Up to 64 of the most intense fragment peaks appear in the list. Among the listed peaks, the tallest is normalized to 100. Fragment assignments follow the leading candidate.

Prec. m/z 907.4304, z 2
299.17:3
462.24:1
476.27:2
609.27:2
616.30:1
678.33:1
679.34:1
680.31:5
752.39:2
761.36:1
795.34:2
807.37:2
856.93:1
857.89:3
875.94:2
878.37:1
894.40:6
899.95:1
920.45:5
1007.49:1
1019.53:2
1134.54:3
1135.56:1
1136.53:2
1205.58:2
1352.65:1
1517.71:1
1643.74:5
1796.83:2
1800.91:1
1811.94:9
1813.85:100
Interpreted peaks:
* 476.27 = y_3 +K[hydroxyisobutyryl]DK
* 678.33 = y_5 +DS
* 807.37 = y_6 +E
* 920.45 = y_7 +L
* 1019.53 = y_8 +V
* 1134.54 = y_9 +D
* 1205.58 = y_10 +A
* 1352.65 = y_11 +M[Oxidation]
* 1643.74 = y_13 +QY
* 857.89 = y_14++ +A
* 299.17 = b_3 +VAQ
* 462.24 = b_4 +Y
* 609.27 = b_5 +M[Oxidation]
* 680.31 = b_6 +A
* 795.34 = b_7 +D
* 894.40 = b_8 +V
* 1007.49 = b_9 +L
* 1136.53 = b_10 +E
* 616.30 = b_6-CH4SO
* 1813.85 = parent
Matches:
1. VAQYM[Oxidation]ADVLEDSK[hydroxyisobutyryl]DK 0.90
Molecular formula: C77H124N18O30S
Theoretical neutral mass: 1812.8451 Da
Precursor error: +0.6 ppm
Cleavages seen: 11 of 14
Taxon: Mus musculus
Precursor neutral mass: 1812.846 Da
Order not shown by the fragments: D11-S12, K13-K15

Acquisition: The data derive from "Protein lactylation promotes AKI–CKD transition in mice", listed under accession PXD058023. Organism: Mus musculus. Recorded for this sample: material: kidney. The protease used was trypsin. Instrument = timsTOF Pro. Fragment peaks have been charge-reduced to 1+ wherever their charge could be determined.